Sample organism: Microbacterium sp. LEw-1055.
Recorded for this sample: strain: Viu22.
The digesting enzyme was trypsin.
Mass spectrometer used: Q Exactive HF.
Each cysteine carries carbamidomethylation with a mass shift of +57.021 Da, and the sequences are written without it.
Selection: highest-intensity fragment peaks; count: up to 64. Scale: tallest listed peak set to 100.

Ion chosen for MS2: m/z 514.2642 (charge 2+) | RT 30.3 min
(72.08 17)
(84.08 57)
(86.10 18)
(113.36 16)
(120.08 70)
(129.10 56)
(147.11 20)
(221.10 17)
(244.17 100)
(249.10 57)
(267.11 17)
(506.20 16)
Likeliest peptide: EHEQIFPK
Estimated confidence: 90%
Calculated mass: 1026.5134 Da
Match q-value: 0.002
Order not shown by the fragments: E1-H2, E3-F6
Explained peaks: 84.08 = immonium K-NH3, 86.10 = immonium L/I, 120.08 = immonium F, 129.10 = y1-H2O, 147.11 = y1, 244.17 = y2, 249.10 = b2-H2O, 267.11 = b2, 506.20 = b4-H2O